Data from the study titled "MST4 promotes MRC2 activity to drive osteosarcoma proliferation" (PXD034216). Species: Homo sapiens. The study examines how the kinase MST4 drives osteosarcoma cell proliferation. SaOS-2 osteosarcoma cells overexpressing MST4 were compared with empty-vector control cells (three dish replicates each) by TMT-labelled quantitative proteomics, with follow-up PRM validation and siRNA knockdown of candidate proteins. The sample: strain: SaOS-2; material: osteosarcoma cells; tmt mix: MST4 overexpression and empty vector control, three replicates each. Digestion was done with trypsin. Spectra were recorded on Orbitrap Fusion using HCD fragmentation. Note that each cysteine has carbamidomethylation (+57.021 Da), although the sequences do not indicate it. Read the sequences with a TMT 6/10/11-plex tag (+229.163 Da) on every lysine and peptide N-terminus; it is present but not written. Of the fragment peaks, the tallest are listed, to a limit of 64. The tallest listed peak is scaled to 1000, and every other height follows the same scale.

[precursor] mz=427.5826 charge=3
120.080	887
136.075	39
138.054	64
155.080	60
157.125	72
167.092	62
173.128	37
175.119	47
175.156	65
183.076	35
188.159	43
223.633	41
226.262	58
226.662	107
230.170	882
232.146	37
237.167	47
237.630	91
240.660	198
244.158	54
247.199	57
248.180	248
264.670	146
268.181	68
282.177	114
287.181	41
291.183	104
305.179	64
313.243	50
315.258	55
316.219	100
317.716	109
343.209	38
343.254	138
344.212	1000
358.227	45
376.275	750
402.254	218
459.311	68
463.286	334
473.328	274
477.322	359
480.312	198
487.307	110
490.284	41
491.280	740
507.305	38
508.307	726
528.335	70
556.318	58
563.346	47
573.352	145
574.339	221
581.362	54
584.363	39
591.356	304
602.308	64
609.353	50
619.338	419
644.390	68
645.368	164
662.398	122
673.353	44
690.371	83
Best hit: NFQANTK (99%)
Precursor error: -2.4 ppm
Share of listed intensity explained: 58%
Bonds covered: 6 of 6
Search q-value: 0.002
Residues whose order the peaks leave open: none
Peaks accounted for:
120.080	887 = imm. F
136.075	39 = ?
138.054	64 = ?
155.080	60 = ?
157.125	72 = ?
167.092	62 = ?
173.128	37 = ?
175.119	47 = ?
175.156	65 = ?
183.076	35 = ?
188.159	43 = ?
223.633	41 = ?
226.262	58 = ?
226.662	107 = ?
230.170	882 = cleaved tag
232.146	37 = ?
237.167	47 = ?
237.630	91 = ?
240.660	198 = ?
244.158	54 = ?
247.199	57 = ?
248.180	248 = ?
264.670	146 = ?
268.181	68 = ?
282.177	114 = ?
287.181	41 = y3-H2O++
291.183	104 = ?
305.179	64 = ?
313.243	50 = ?
315.258	55 = ?
316.219	100 = a1
317.716	109 = ?
343.209	38 = ?
343.254	138 = ?
344.212	1000 = b1
358.227	45 = ?
376.275	750 = y1
402.254	218 = ?
459.311	68 = y2-H2O
463.286	334 = a2
473.328	274 = ?
477.322	359 = y2
480.312	198 = ?
487.307	110 = ?
490.284	41 = ?
491.280	740 = b2
507.305	38 = ?
508.307	726 = ?
528.335	70 = ?
556.318	58 = ?
563.346	47 = ?
573.352	145 = y3-H2O
574.339	221 = y3-NH3
581.362	54 = ?
584.363	39 = ?
591.356	304 = ?
602.308	64 = b3-NH3
609.353	50 = ?
619.338	419 = b3
644.390	68 = y4-H2O
645.368	164 = y4-NH3
662.398	122 = y4
673.353	44 = b4-NH3
690.371	83 = b4